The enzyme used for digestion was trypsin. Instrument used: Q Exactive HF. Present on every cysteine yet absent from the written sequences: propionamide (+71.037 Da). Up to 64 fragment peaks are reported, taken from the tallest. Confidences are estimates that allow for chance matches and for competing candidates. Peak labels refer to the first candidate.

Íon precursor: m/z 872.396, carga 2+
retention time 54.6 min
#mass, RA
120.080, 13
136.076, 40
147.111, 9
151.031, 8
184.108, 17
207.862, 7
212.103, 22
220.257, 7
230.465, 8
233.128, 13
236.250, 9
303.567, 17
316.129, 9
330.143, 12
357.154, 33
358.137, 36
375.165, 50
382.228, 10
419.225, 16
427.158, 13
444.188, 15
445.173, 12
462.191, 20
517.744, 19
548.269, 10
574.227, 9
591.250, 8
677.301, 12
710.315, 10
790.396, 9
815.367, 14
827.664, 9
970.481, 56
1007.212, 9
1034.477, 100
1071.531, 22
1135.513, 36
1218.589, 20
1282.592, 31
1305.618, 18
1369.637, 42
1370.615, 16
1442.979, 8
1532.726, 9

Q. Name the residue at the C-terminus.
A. The residue is lysine (K).

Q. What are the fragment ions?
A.
147.11	y1 +K
419.23	y5
548.27	y6 +E
677.30	y7 +E
790.40	y8 +L
1034.48	y10 +PM[+15.9949]
517.74	y10^2
1135.51	y11 +T
1282.59	y12 +F
1369.64	y13 +S
815.37	y15^2 +PY
212.10	b2 +NP
375.17	b3 +Y
462.19	b4 +S
710.32	b6 +FT
970.48	y10-64
1071.53	y11-64
1218.59	y12-64
1305.62	y13-64
357.15	b3-18
358.14	b3-17
444.19	b4-18
445.17	b4-17
591.25	b5-18
184.11	a2
120.08	imm F
136.08	imm Y

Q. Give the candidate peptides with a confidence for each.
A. NPYSFTPM[+15.9949]LEEGTGGK
Conf.: 99%
Next best: n/a

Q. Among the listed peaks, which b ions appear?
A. b2, b3, b4 and b6.